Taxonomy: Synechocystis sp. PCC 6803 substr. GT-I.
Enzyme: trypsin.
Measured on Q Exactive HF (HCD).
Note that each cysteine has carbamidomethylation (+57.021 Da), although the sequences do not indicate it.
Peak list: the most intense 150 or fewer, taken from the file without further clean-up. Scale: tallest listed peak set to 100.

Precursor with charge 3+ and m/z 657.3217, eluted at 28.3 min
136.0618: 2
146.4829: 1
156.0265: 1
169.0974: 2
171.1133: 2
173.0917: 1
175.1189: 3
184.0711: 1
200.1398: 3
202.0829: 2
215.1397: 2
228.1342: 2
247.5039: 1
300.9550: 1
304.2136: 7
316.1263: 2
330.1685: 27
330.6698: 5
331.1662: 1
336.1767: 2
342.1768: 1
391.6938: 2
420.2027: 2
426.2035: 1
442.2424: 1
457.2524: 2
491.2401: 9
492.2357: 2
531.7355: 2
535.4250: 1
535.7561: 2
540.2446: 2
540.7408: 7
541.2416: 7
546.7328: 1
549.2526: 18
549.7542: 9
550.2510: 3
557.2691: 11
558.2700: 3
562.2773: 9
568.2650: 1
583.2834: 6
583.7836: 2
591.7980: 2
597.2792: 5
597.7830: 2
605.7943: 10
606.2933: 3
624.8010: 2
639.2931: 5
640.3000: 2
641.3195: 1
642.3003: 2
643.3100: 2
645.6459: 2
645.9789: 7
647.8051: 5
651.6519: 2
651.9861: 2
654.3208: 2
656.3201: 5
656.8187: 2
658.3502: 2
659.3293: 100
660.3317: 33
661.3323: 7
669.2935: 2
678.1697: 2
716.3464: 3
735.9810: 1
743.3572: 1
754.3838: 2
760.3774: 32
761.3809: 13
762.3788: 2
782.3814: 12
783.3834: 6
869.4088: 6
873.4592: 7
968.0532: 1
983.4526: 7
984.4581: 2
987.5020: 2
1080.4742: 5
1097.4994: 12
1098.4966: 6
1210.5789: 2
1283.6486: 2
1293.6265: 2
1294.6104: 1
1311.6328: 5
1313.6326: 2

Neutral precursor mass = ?
Computed: 1968.943 Da. Method: (m/z − 1.00728) × 3.

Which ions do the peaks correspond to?
175.1189 = y1 +R, 420.2027 = y3 +MN, 491.2401 = y4 +A, 562.2773 = y5 +A, 659.3293 = y6 +P, 330.1685 = y6(2+), 760.3774 = y7 +T, 873.4592 = y8 +L, 987.5020 = y9 +N, 171.1133 = b2 +LG, 442.2424 = b4 +DR, 557.2691 = b5 +D, 654.3208 = b6 +P, 782.3814 = b7 +Q, 391.6938 = b7(2+), 869.4088 = b8 +S, 983.4526 = b9 +N, 492.2357 = b9(2+), 1097.4994 = b10 +N, 549.2526 = b10(2+), 1210.5789 = b11 +L, 605.7943 = b11(2+), 1311.6328 = b12 +T, 642.3003 = y6-17, 743.3572 = y7-17, 540.2446 = b5-17, 426.2035 = b8-18(2+), 1080.4742 = b10-17, 540.7408 = b10-17(2+), 597.2792 = b11-17(2+), 1293.6265 = b12-18, 1294.6104 = b12-17, 647.8051 = b12-17(2+), 754.3838 = a7, 651.6519 = precursor-17(3+), 169.0974 = internal PA, 184.0711 = internal SN-18, 200.1398 = internal NL-28, 202.0829 = internal SN, 215.1397 = internal LT, 228.1342 = internal NL, 316.1263 = internal SNN, 342.1768 = internal NNL, 330.6698 = y6(2+) iso1, 541.2416 = b10-17(2+) iso1, 549.7542 = b10(2+) iso1, 550.2510 = b10(2+) iso2, 558.2700 = b5 iso1, 597.7830 = b11-17(2+) iso1, 606.2933 = b11(2+) iso1, 651.9861 = precursor-17(3+) iso1, 660.3317 = y6 iso1, 661.3323 = y6 iso2, 761.3809 = y7 iso1, 762.3788 = y7 iso2, 783.3834 = b7 iso1, 984.4581 = b9 iso1, 1098.4966 = b10 iso1

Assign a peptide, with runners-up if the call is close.
LGDRDPQSNNLTPAAMNR
How sure: 0.99

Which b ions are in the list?
b2, b4, b5, b6, b7, b8, b9, b10, b11 and b12.